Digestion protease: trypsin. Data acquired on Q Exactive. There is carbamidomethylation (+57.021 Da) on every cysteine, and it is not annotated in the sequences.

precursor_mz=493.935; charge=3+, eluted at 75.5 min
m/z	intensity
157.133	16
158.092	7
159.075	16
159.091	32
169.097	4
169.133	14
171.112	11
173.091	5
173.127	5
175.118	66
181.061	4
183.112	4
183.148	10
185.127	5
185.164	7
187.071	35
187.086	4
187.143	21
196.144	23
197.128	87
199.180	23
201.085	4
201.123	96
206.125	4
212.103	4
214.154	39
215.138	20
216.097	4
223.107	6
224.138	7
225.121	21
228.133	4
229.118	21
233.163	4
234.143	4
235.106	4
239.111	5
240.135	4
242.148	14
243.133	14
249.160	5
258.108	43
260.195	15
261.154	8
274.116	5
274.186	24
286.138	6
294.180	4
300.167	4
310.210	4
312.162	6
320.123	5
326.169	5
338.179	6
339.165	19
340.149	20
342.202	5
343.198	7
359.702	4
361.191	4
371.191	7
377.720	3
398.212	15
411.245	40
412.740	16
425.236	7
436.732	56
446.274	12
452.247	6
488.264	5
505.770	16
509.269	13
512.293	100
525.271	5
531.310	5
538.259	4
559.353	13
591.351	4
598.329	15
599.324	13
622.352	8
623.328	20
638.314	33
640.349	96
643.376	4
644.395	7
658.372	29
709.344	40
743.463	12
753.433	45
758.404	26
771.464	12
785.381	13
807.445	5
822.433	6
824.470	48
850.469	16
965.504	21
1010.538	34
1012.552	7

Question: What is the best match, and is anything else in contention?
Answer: QIDIGEALQTHVR [high, 99%]

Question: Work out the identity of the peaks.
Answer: 157.13 -> int(AL-CO), 158.09 -> y1-NH3, 159.08 -> int(GE-CO), 171.11 -> int(IG), 173.09 -> int(EA-CO), 175.12 -> y1, 185.13 -> int(AL), 187.07 -> int(GE), 201.09 -> int(EA), 201.12 -> int(ID-CO), 206.13 -> y3(2+), 214.15 -> a2, 224.14 -> b2-H2O, 225.12 -> b2-NH3, 229.12 -> int(ID), 239.11 -> int(TH), 242.15 -> b2, 258.11 -> int(GEA), 274.19 -> y2, 286.14 -> int(DIG), 312.16 -> y5-NH3(2+), 338.18 -> int(THV), 339.17 -> b3-H2O, 340.15 -> b3-NH3, 342.20 -> int(IDI), 343.20 -> int(LQT), 371.19 -> int(IGEA), 411.25 -> y3, 412.74 -> y7(2+), 452.25 -> b4-H2O, 505.77 -> y9(2+), 509.27 -> b5-H2O, 512.29 -> y4, 623.33 -> y5-NH3, 638.31 -> b6-H2O, 640.35 -> y5, 709.34 -> b7-H2O, 753.43 -> y6, 807.45 -> y7-NH3, 822.43 -> b8-H2O, 824.47 -> y7, 1010.54 -> y9

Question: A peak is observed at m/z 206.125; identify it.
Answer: m/z 206.125 is identified as y3(2+), representing the last 3 residues (HVR), charge 2+.

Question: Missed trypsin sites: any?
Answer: The peptide contains none.

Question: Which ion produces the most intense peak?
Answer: The annotation at m/z 512.293 is y4, which stands for the last 4 residues (THVR), charge 1+.